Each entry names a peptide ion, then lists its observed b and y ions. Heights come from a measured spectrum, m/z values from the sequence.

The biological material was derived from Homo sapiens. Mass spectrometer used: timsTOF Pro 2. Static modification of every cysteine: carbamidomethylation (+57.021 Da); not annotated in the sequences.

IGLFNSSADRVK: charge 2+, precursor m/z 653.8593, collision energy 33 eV
402.282 725 y3
545.308 630 b5
588.346 999 y5
632.340 137 b6
675.378 137 y6
762.410 862 y7
876.453 794 y8
1023.522 301 y9
1160.606 137 b11
1193.627 520 y11

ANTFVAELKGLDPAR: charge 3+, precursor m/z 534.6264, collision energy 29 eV
287.135 401 b3
343.209 593 y3
378.722 401 y7^2+
434.203 286 b4
435.264 759 y8^2+
458.236 250 y4
499.785 401 y9^2+
533.272 109 b5
535.304 806 y10^2+
571.320 265 y5
584.838 677 y11^2+
604.309 239 b6
628.341 999 y6
630.335 297 b12^2+
658.372 723 y12^2+
708.896 661 y13^2+
733.352 224 b7
756.436 650 y7
765.917 109 y14^2+
869.520 370 y8
974.531 193 b9
998.563 219 y9
1069.600 255 y10
1168.668 135 y11
1315.737 239 y12

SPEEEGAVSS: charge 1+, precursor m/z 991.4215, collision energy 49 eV
314.135 215 b3
443.177 190 b4
549.251 426 y6
572.220 408 b5
629.241 225 b6
678.294 246 y7
700.278 405 b7
799.347 999 b8
807.337 264 y8
886.379 454 b9
904.389 91 y9

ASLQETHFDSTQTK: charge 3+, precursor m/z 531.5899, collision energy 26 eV
248.160 105 y2
400.219 171 b4
482.230 171 y8^2+
515.235 117 b9^2+
564.299 109 y5
597.275 164 y10^2+
630.309 183 b6
661.305 999 y11^2+
673.305 76 b12^2+
679.326 88 y6
717.847 302 y12^2+
723.828 185 b13^2+
761.363 218 y13^2+
767.368 127 b7
826.394 115 y7
963.453 64 y8
1064.501 60 y9
1193.543 84 y10
1321.602 74 y11

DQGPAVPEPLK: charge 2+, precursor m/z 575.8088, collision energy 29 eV
244.093 540 b2
301.114 934 b3
357.250 467 y3
469.204 410 b5
486.292 982 y4
568.273 475 b6
583.345 925 y5
682.413 606 y6
753.451 860 y7
794.368 647 b8
850.503 860 y8
907.525 999 y9

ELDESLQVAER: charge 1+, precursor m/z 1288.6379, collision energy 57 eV
487.203 467 b4
574.235 193 b5
602.326 475 y5
715.410 975 y6
802.442 89 y7
815.378 177 b7
914.447 362 b8
931.484 999 y8
1046.511 556 y9
1114.526 395 b10
1159.595 250 y10

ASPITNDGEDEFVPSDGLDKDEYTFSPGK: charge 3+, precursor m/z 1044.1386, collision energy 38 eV
369.213 179 b4
388.219 127 y4
470.261 153 b5
584.304 166 b6
699.331 195 b7
700.341 185 y12^2+
728.851 185 y13^2+
756.352 81 b8
878.407 218 y16^2+
885.395 88 b9
927.941 234 y17^2+
928.441 124 y8
1043.468 39 y9
1044.474 999 b20^2+
1065.997 205 y19^2+
1123.510 221 y20^2+
1274.056 150 y23^2+
1331.077 195 y24^2+
1375.601 36 b13
1381.601 153 y25^2+

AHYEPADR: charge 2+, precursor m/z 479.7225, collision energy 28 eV
209.103 137 b2
361.183 137 y3
372.167 207 b3
458.236 387 y4
501.209 105 b4
587.278 501 y5
669.299 68 b6
750.342 999 y6
784.326 57 b7
887.401 99 y7

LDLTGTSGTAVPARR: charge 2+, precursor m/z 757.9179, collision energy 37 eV
598.378 689 y5
688.351 999 b7
827.485 788 y8
846.420 366 b9
914.517 619 y9
1016.526 169 b11
1072.586 155 y11

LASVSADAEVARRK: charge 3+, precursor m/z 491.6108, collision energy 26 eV
415.254 162 y7^2+
508.286 107 y9^2+
551.802 257 y10^2+
601.336 111 y11^2+
629.421 130 y5
644.325 107 b7
644.852 999 y12^2+
680.371 728 y13^2+
758.463 74 y6
1102.596 62 y10

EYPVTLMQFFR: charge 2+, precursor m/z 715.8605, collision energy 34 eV
322.187 970 y2
469.256 573 y3
590.282 925 b5
597.314 338 y4
703.366 867 b6
728.355 999 y5
841.439 764 y6
942.487 485 y7
1041.555 309 y8
1138.608 382 y9

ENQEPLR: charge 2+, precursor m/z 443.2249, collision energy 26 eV
244.093 21 b2
288.203 123 y2
372.151 53 b3
385.256 999 y3
501.194 39 b4
514.298 400 y4
642.357 409 y5
756.400 31 y6